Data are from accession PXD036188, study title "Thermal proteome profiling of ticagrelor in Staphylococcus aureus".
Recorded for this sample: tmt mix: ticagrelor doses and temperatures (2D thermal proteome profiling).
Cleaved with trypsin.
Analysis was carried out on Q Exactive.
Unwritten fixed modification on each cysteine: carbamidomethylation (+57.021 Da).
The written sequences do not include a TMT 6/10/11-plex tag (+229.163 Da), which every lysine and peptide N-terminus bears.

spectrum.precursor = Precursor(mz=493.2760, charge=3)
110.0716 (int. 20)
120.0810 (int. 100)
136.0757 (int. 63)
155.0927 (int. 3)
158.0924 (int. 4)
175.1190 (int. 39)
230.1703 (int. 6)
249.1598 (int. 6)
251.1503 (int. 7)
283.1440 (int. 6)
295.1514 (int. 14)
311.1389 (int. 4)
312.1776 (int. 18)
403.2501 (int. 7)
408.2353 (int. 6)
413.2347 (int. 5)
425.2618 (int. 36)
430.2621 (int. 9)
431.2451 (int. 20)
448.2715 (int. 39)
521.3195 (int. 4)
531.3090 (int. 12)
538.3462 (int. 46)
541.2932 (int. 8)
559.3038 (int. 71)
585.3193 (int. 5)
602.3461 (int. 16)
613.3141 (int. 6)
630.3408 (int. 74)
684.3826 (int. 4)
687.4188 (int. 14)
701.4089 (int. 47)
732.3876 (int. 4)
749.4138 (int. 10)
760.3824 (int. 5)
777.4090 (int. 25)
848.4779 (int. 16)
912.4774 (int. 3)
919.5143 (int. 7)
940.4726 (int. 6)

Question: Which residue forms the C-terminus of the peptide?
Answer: Arginine, written R.

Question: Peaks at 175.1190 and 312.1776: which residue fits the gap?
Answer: Between the peaks lies a gap of 137.0586, matching histidine (H), for which the residue mass is 137.0589.

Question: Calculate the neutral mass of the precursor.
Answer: M = (m/z − 1.00728) × 3 = 1476.806 Da.

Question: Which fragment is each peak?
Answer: 110.0716 H immonium, 120.0810 F immonium, 136.0757 Y immonium, 158.0924 y1-NH3+, 175.1190 y1+, 230.1703 tag ion, 251.1503 int LH, 283.1440 int FY-CO, 295.1514 y2-NH3+, 311.1389 int FY, 312.1776 y2+, 403.2501 a2+, 408.2353 y3-NH3+, 413.2347 b2-H2O+, 425.2618 y3+, 431.2451 b2+, 521.3195 y4-NH3+, 531.3090 a3+, 538.3462 y4+, 541.2932 b3-H2O+, 559.3038 b3+, 602.3461 a4+, 613.3141 b4-NH3+, 630.3408 b4+, 684.3826 y5-NH3+, 701.4089 y5+, 749.4138 a5+, 760.3824 b5-NH3+, 777.4090 b5+, 848.4779 y6+, 912.4774 a6+, 919.5143 y7+, 940.4726 b6+

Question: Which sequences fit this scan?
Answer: NSQAFYLLHR 0.99

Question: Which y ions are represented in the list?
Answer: y1, y2, y3, y4, y5, y6 and y7.

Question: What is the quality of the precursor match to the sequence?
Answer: Referenced to the computed m/z of 493.2753, the error is +1.4 ppm.